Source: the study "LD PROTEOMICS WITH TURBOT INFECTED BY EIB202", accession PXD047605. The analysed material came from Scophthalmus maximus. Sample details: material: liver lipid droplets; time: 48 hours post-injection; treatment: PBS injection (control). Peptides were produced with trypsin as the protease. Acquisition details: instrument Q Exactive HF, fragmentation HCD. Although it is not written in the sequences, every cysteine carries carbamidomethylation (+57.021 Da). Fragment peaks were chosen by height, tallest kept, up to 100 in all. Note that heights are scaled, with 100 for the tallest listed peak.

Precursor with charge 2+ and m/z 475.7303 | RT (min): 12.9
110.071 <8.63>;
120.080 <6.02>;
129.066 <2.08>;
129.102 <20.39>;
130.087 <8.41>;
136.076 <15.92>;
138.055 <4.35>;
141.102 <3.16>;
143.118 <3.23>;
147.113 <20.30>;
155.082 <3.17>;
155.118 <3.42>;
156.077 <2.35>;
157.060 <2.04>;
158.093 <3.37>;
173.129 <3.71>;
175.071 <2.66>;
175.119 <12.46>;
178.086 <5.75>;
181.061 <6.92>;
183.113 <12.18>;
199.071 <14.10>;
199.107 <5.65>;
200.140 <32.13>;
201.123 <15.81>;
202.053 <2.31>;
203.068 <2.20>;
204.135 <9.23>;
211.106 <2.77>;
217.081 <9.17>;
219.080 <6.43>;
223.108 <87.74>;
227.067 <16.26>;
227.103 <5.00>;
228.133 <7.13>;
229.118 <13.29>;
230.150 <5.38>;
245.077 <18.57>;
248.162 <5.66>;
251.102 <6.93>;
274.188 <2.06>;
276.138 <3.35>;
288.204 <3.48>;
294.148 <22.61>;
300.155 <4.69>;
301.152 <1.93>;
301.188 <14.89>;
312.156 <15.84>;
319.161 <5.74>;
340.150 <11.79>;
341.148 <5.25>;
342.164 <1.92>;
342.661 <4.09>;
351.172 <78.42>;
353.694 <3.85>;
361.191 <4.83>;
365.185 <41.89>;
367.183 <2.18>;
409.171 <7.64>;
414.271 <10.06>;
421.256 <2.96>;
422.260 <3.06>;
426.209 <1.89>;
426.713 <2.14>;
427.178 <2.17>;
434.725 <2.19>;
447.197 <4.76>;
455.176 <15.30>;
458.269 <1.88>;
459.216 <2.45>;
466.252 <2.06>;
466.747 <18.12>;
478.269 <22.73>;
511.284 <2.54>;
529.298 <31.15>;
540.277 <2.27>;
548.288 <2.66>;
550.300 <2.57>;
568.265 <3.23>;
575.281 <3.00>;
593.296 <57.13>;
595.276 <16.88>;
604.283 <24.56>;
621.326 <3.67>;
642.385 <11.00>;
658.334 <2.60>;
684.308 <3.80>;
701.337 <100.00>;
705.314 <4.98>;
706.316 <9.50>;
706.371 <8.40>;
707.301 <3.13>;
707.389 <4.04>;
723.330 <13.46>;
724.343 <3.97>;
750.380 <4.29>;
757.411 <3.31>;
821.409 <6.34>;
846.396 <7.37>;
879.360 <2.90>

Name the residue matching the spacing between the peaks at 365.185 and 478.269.
A residue mass of 113.084, that of leucine or isoleucine (L/I), matches the observed gap of 113.084.

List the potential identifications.
EDIDIAM[Oxidation]K
Est. probability: 99%

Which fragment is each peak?
129.102: y1-H2O | 130.087: y1-NH3 | 147.113: y1 | 217.081: a2 | 227.067: b2-H2O | 230.150: y2-CH4SO | 245.077: b2 | 276.138: y2-H2O | 294.148: y2 | 300.155: internal DIA | 301.188: y3-CH4SO | 340.150: b3-H2O | 353.694: y6++ | 365.185: y3 | 414.271: y4-CH4SO | 455.176: b4-H2O | 478.269: y4 | 529.298: y5-CH4SO | 568.265: b5-H2O | 575.281: y5-H2O | 593.296: y5 | 642.385: y6-CH4SO | 757.411: y7-CH4SO | 821.409: y7